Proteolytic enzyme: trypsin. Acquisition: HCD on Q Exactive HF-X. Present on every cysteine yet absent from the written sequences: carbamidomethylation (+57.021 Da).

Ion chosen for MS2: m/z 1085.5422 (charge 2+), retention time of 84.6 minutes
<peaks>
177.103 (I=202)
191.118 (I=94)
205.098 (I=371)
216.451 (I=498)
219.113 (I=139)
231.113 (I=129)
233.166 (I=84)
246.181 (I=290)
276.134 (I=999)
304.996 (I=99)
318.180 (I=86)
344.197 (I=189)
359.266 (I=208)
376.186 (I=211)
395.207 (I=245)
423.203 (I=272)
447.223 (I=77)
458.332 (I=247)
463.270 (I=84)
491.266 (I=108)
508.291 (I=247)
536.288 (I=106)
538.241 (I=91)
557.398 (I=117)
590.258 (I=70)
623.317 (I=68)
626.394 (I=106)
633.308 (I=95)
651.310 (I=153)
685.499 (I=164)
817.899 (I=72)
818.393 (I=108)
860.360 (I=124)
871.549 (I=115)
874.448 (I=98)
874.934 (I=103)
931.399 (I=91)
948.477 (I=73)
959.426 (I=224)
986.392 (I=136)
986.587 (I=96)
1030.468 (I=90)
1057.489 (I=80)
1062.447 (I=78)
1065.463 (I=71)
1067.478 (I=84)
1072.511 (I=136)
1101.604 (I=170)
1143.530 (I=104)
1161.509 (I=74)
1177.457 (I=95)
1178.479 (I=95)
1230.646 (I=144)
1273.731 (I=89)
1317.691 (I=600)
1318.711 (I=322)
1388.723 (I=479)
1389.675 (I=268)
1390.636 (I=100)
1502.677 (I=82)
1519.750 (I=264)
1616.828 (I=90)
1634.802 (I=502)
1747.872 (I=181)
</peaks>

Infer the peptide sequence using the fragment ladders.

The precursor appears at m/z 1085.5422 with charge 2+; its neutral mass is 2169.070 Da.

The y-ion series, read from the C-terminus, with a start of 19.018 (water plus a proton):
y2 246.181: +227.163 = maybe K + V; order not shown
y3 359.266: +113.085 = L/I
y4 458.332: +99.066 = V
y5 557.398: +99.066 = V
y6 685.499: +128.101 = K
y8 871.549: +186.050 = maybe A + D, or E + G; order not shown
y9 986.587: +115.038 = D
y10 1101.604: +115.017 = D
y11 1230.646: +129.042 = E
y12 1317.691: +87.045 = S
y13 1388.723: +71.032 = A
y14 1519.750: +131.027 = M
y16 1747.872: +228.122 = maybe D + L/I, or E + V; order not shown
From the last y ion up to MH+: 422.21 = an unassigned stretch

b ladder, starting at 1.007 for a proton, read from the N-terminus:
b2 205.098: +204.091 = maybe F + G; order not shown
b3 276.134: +71.036 = A
b4 423.203: +147.069 = F
b5 536.288: +113.085 = L/I
b6 651.310: +115.022 = D

That gives {204.091}AFLDMASEDD{186.050}KVVL{227.163}; these steps do not settle the rest. Mass does not tell L from I, so L stands for either.

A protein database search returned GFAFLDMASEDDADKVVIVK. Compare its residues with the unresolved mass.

- GF: calculated 204.090, observed 204.091
- AD: calculated 186.064, observed 186.050
- VK: calculated 227.163, observed 227.163
Whole peptide: calculated 2169.066 Da, measured 2169.070.

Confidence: 0.99
Assigned peaks: 177.103 [a2] | 191.118 [internal FA-CO] | 205.098 [b2] | 219.113 [internal FA] | 246.181 [y2] | 276.134 [b3] | 359.266 [y3] | 376.186 [internal FLD] | 395.207 [a4] | 423.203 [b4] | 447.223 [internal AFLD] | 458.332 [y4] | 508.291 [a5] | 536.288 [b5] | 557.398 [y5] | 623.317 [a6] | 633.308 [b6-H2O] | 651.310 [b6] | 685.499 [y6] | 817.899 [y15^2] | 818.393 [y15^2 13C] | 871.549 [y8] | 874.448 [y16^2] | 986.587 [y9] | 1101.604 [y10] | 1230.646 [y11] | 1317.691 [y12] | 1388.723 [y13] | 1519.750 [y14] | 1634.802 [y15] | 1747.872 [y16]